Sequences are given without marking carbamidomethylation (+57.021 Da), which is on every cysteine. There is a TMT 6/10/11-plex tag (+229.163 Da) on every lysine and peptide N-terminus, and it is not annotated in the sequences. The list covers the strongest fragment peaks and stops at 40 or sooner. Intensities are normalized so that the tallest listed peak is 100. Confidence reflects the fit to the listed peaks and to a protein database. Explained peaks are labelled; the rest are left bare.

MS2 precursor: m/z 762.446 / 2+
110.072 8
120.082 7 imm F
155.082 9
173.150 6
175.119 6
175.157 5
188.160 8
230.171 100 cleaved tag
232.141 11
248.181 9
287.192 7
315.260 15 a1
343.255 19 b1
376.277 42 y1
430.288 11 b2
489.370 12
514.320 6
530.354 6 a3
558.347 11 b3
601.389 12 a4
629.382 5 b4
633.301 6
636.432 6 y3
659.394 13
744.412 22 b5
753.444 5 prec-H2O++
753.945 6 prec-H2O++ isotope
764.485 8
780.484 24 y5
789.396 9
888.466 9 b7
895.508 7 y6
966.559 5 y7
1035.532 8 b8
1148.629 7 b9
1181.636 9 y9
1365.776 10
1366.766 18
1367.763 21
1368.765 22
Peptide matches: {"LSQADGSFLK": 0.99}
Modified residues: only the fixed ones
Molecular formula: C63[13C]8H116N14[15N]2O20
Intensity explained: 63%
Species: Homo sapiens
Order taken from the database: G6-S7

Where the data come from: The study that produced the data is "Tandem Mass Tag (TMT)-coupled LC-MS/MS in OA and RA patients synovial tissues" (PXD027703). Material from Homo sapiens was analysed. Sample details: run type: fraction series; material: synovial tissue; mixed groups: rheumatoid arthritis pools and osteoarthritis pools; extract: high pH reversed-phase peptide fraction. Protein digestion was performed with trypsin. Spectra were acquired by HCD fragmentation; the instrument was Q Exactive.